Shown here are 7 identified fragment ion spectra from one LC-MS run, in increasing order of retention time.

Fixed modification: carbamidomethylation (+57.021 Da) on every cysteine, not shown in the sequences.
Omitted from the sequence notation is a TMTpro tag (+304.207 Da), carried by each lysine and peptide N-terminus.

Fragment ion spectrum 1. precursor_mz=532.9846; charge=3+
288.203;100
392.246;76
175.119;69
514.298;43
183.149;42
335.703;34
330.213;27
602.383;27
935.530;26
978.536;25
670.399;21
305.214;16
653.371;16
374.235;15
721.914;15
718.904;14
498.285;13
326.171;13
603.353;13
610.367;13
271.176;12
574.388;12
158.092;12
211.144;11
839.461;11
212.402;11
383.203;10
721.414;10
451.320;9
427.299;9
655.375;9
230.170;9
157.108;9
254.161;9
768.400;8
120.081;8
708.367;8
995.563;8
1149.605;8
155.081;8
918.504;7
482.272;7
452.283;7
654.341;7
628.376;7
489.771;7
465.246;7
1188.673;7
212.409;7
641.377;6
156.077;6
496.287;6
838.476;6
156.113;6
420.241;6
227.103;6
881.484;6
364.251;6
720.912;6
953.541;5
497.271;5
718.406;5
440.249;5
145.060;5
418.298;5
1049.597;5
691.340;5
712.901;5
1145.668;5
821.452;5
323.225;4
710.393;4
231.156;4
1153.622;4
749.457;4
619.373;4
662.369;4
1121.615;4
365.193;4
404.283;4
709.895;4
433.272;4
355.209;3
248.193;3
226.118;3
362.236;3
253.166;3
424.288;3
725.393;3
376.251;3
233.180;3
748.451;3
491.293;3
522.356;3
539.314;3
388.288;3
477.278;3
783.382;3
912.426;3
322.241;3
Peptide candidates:
1) SPIPLDRPELR 99%
Calculated mass: 1595.9320 Da | Mass error: -0.0 ppm | Bond coverage: 6 of 10 | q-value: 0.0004
Interpreted peaks: y1 at 175.119, y2 at 288.203, y4 at 514.298, y5 at 670.399, y5++ at 335.703, y8 at 995.563, y8++ at 498.285, y10++ at 603.353, b1 at 392.246, b3 at 602.383, b9++ at 655.375, y1-H2O at 157.108, y1-NH3 at 158.092, y2-NH3 at 271.176, y4-H2O at 496.287, y4-NH3 at 497.271, y5-NH3 at 653.371, y6-NH3 at 768.400, y7-NH3 at 881.484, y8-NH3 at 978.536, y8-NH3++ at 489.771, y10-NH3 at 1188.673, a1 at 364.251, a3 at 574.388, int PI-CO at 183.149, int PI at 211.144, int PE at 227.103, int RP at 254.161, int PLD at 326.171, int RPE-H2O at 365.193, int RPE at 383.203, int PLDR at 482.272, int PLDRPE at 708.367, tag ion at 305.214

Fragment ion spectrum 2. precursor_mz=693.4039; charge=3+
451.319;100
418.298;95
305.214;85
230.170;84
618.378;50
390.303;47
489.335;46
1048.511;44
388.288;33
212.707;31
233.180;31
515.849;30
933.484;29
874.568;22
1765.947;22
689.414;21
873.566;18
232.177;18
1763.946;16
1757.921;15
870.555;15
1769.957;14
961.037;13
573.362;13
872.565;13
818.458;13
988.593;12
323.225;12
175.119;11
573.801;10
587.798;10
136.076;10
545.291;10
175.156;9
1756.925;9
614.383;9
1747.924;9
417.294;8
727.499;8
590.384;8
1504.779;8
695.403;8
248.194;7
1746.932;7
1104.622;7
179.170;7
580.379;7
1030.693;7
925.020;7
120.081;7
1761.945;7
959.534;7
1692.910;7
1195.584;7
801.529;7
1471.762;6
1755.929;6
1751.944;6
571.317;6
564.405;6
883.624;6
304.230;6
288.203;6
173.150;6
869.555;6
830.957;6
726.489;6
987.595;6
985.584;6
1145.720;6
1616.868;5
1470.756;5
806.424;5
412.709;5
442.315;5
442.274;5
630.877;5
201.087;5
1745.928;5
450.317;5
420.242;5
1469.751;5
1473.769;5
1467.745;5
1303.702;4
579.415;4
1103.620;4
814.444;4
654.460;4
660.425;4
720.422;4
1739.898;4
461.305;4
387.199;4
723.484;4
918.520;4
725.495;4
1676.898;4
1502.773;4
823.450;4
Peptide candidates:
1) LAEAEDDFKK 99%
Calculated mass: 2077.1877 Da | Mass error: +1.0 ppm | Bond coverage: 9 of 9 | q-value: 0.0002
Interpreted peaks: y1 at 451.319, y2 at 883.624, y2++ at 442.315, y3 at 1030.693, y3++ at 515.849, y4 at 1145.720, y4++ at 573.362, y5++ at 630.877, y6++ at 695.403, y9++ at 830.957, b1 at 418.298, b2 at 489.335, b3 at 618.378, b4 at 689.414, b5 at 818.458, b6 at 933.484, b7 at 1048.511, b8 at 1195.584, b9++ at 814.444, a1 at 390.303, a3 at 590.384, int AE at 201.087, int FK at 580.379, immonium F at 120.081, tag ion at 305.214

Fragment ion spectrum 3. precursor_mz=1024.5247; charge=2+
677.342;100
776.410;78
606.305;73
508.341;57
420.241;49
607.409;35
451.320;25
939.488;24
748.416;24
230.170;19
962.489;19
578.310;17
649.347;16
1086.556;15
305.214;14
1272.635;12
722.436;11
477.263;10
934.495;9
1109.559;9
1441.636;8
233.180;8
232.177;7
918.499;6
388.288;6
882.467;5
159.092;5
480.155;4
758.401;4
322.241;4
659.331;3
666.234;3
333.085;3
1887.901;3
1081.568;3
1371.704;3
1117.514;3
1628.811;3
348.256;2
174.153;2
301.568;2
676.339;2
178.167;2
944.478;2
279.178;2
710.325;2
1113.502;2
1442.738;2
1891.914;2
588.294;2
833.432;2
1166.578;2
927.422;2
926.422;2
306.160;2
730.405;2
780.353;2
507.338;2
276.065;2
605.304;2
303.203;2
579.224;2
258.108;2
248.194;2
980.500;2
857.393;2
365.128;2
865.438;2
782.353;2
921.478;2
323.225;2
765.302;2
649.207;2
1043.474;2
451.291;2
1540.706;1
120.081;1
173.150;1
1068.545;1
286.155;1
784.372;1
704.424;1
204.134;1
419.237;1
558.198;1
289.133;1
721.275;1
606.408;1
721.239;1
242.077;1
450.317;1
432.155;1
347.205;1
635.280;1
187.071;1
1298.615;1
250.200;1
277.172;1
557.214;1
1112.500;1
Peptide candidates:
1) DGEAVWFGCDVGK 99%
Calculated mass: 2047.0330 Da | Mass error: +0.9 ppm | Bond coverage: 12 of 12 | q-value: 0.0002
Interpreted peaks: y1 at 451.320, y2 at 508.341, y3 at 607.409, y4 at 722.436, y5 at 882.467, y6 at 939.488, y7 at 1086.556, y8 at 1272.635, y9 at 1371.704, y10 at 1442.738, y12 at 1628.811, b1 at 420.241, b2 at 477.263, b3 at 606.305, b4 at 677.342, b5 at 776.410, b6 at 962.489, b7 at 1109.559, b8 at 1166.578, b10 at 1441.636, b11 at 1540.706, y4-H2O at 704.424, y5-NH3 at 865.438, y6-H2O at 921.478, y7-H2O at 1068.545, b3-H2O at 588.294, b4-H2O at 659.331, b5-H2O at 758.401, b6-H2O at 944.478, a3 at 578.310, a4 at 649.347, a5 at 748.416, a6 at 934.495, a7 at 1081.568, int GE at 187.071, int GEA at 258.108, int CD at 276.065, int VW at 286.155, int GCD at 333.085, int FGC at 365.128, int GCDV at 432.155, int FGCD at 480.155, immonium F at 120.081, immonium W at 159.092, tag ion at 305.214

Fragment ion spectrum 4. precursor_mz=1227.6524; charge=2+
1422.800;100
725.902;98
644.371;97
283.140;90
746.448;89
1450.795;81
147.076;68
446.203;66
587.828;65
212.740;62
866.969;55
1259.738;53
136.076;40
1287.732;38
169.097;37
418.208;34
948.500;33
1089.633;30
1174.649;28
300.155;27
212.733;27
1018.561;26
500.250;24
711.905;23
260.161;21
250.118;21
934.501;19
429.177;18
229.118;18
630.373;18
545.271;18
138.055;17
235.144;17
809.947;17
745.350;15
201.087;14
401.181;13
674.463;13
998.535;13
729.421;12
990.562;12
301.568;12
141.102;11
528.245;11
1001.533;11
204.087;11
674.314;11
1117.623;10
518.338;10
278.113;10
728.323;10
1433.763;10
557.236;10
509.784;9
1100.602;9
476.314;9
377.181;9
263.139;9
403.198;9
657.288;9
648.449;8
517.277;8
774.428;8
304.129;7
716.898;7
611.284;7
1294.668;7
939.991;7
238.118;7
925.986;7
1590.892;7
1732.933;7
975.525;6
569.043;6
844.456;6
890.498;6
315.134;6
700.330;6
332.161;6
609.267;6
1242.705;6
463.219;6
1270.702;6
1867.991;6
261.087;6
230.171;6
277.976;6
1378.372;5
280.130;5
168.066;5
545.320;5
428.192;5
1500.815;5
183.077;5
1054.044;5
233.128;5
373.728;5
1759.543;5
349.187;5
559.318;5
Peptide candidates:
1) GRLDSGQVGLYPANYVEAIQ 99%
Calculated mass: 2453.2875 Da | Mass error: +1.1 ppm | Bond coverage: 14 of 19 | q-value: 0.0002
Interpreted peaks: y1 at 147.076, y2 at 260.161, b2 at 518.338, b4 at 746.448, b6 at 890.498, b7 at 1018.561, b8 at 1117.623, b9 at 1174.649, b10 at 1287.732, b10++ at 644.371, b11 at 1450.795, b11++ at 725.902, b12++ at 774.428, b13++ at 809.947, b14 at 1732.933, b14++ at 866.969, b15++ at 948.500, b4-NH3 at 729.421, b7-NH3 at 1001.533, b8-NH3 at 1100.602, b10-NH3 at 1270.702, b11-NH3 at 1433.763, b11-H2O++ at 716.898, b15-NH3++ at 939.991, b17-NH3++ at 1054.044, a7 at 990.562, a8 at 1089.633, a10 at 1259.738, a11 at 1422.800, int PA-CO at 141.102, int PA at 169.097, int EA-H2O at 183.077, int EA at 201.087, int LD at 229.118, int YV-CO at 235.144, int NY-CO at 250.118, int YV at 263.139, int NY at 278.113, int PAN at 283.140, int VEA at 300.155, int YPA at 332.161, int NYV at 377.181, int YPAN at 446.203, int YVEA at 463.219, int PANYV at 545.271, int PANYVE at 674.314, immonium Y at 136.076

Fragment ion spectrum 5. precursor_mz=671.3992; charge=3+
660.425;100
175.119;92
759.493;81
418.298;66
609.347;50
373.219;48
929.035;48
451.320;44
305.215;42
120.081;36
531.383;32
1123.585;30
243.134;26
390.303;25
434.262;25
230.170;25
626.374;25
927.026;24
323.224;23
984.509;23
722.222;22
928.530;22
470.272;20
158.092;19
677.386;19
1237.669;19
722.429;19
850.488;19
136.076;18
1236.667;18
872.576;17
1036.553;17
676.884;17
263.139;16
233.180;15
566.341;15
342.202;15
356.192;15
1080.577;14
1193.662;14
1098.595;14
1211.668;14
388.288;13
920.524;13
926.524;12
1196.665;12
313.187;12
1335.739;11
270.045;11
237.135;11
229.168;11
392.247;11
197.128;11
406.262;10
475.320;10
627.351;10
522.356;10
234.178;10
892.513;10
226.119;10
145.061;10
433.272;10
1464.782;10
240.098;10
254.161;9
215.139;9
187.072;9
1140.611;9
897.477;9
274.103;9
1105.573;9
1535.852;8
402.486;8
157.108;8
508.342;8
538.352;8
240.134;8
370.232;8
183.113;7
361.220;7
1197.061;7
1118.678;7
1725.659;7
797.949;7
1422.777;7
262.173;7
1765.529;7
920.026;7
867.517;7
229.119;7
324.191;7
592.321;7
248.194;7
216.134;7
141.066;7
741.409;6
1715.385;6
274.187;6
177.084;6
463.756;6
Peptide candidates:
1) LLEVLSGEQLPRPTR 99%
Calculated mass: 2011.1751 Da | Mass error: +0.4 ppm | Bond coverage: 10 of 14 | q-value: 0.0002
Interpreted peaks: y1 at 175.119, y3 at 373.219, y5 at 626.374, y6++ at 370.232, y7 at 867.517, y7++ at 434.262, y10 at 1140.611, y11++ at 627.351, y12++ at 676.884, y13++ at 741.409, y14++ at 797.949, b1 at 418.298, b2 at 531.383, b3 at 660.425, b4 at 759.493, b5 at 872.576, y1-H2O at 157.108, y1-NH3 at 158.092, y3-NH3 at 356.192, y5-NH3 at 609.347, y6-NH3 at 722.429, y7-NH3 at 850.488, y9-NH3 at 1036.553, y10-NH3 at 1123.585, y11-NH3 at 1236.667, y12-NH3 at 1335.739, y13-NH3 at 1464.782, a1 at 390.303, int SG at 145.061, int GE at 187.072, int LE-CO at 215.139, int EV at 229.119, int LE at 243.134, int PR at 254.161, int SGE at 274.103, int LEV-H2O at 324.191, int LEV at 342.202, tag ion at 305.215, y12++ iso1 at 677.386, y11-NH3 iso1 at 1237.669

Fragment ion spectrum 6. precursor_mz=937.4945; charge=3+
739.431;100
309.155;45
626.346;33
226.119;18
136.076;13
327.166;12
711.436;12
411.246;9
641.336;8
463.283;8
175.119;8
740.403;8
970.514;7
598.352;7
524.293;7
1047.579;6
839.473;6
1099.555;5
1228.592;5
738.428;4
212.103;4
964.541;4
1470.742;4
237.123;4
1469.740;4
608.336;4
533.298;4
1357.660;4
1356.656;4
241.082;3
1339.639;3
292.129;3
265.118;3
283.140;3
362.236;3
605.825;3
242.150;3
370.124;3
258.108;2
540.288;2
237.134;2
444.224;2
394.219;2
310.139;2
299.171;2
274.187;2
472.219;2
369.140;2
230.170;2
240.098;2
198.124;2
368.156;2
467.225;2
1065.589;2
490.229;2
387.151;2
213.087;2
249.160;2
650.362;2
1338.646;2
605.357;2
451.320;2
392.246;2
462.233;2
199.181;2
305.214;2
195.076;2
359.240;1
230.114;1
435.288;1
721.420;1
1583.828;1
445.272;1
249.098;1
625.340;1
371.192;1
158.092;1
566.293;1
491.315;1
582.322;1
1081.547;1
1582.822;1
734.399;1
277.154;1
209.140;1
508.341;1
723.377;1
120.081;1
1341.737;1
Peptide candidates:
1) GTYLPQTYIIQEEMVVTEHVR 99%
Calculated mass: 2809.4645 Da | Mass error: -1.0 ppm | Bond coverage: 19 of 20 | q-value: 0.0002
Interpreted peaks: y1 at 175.119, y2 at 274.187, y3 at 411.246, y4 at 540.288, y5 at 641.336, y6 at 740.403, y7 at 839.473, y8 at 970.514, y9 at 1099.555, y10 at 1228.592, y11 at 1356.656, y12 at 1469.740, y13 at 1582.822, b1 at 362.236, b2 at 463.283, b3 at 626.346, b4 at 739.431, b6 at 964.541, b7 at 1065.589, b9 at 1341.737, y1-NH3 at 158.092, y3-NH3 at 394.219, y6-NH3 at 723.377, y9-H2O at 1081.547, y11-H2O at 1338.646, y11-NH3 at 1339.639, b2-H2O at 445.272, b3-H2O at 608.336, b4-H2O at 721.420, b7-H2O at 1047.579, a2 at 435.288, a3 at 598.352, a4 at 711.436, int PQ-CO at 198.124, int HV-CO at 209.140, int QT-H2O at 212.103, int PQ at 226.119, int QT at 230.114, int TY-CO at 237.123, int HV at 237.134, int QE-H2O at 240.098, int IQ at 242.150, int YL-CO at 249.160, int QE at 258.108, int TY at 265.118, int YL at 277.154, int PQT-H2O at 309.155, int PQT at 327.166, int TEH at 368.156, int QEE-H2O at 369.140, int IQE at 371.192, int QEE at 387.151, int VTEH at 467.225, int PQTY at 490.229, immonium Y at 136.076, tag ion at 305.214, y11 iso1 at 1357.660, y12 iso1 at 1470.742, y13 iso1 at 1583.828

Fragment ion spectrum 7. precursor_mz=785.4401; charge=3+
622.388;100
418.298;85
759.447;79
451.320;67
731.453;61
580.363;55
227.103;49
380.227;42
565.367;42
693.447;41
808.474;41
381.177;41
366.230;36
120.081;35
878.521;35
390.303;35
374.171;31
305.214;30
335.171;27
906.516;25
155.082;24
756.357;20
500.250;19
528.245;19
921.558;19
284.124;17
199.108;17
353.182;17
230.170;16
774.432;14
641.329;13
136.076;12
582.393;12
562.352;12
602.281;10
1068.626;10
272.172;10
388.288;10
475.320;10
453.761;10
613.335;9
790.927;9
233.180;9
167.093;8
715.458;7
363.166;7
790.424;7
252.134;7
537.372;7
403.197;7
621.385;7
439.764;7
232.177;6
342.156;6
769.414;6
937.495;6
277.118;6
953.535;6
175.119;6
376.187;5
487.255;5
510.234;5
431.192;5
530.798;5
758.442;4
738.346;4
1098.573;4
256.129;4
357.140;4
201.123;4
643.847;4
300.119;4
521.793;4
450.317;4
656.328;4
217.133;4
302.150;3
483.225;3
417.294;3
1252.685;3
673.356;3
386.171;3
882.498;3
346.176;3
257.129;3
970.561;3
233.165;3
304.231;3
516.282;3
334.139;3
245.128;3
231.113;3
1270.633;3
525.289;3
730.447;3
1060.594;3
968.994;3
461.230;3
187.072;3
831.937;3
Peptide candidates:
1) LFGHFPGPEFLDIEK 99%
Calculated mass: 2353.2967 Da | Mass error: +0.7 ppm | Bond coverage: 12 of 14 | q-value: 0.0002
Interpreted peaks: y1 at 451.320, y2 at 580.363, y3 at 693.447, y4 at 808.474, y5 at 921.558, y6 at 1068.626, b1 at 418.298, b2 at 565.367, b3 at 622.388, b4 at 759.447, b4++ at 380.227, b5 at 906.516, b5++ at 453.761, b7 at 1060.594, b7++ at 530.798, b9++ at 643.847, y2-H2O at 562.352, b7-H2O++ at 521.793, a1 at 390.303, a2 at 537.372, a4 at 731.453, a5 at 878.521, int PG at 155.082, int PE-CO at 199.108, int FP-CO at 217.133, int PE at 227.103, int FP at 245.128, int PGP at 252.134, int EF at 277.118, int GPE at 284.124, int FPG at 302.150, int FGH at 342.156, int PEF at 374.171, int FLD at 376.187, int PGPE at 381.177, int GPEF at 431.192, int PEFL at 487.255, int PGPEF at 528.245, int PEFLD at 602.281, int PGPEFL at 641.329, immonium F at 120.081, tag ion at 305.214

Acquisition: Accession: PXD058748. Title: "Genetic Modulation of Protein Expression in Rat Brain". The sample analysed here came from Rattus norvegicus. Recorded for this sample: material: whole brain. Digested with trypsin. Acquisition details: instrument Orbitrap Fusion, fragmentation HCD.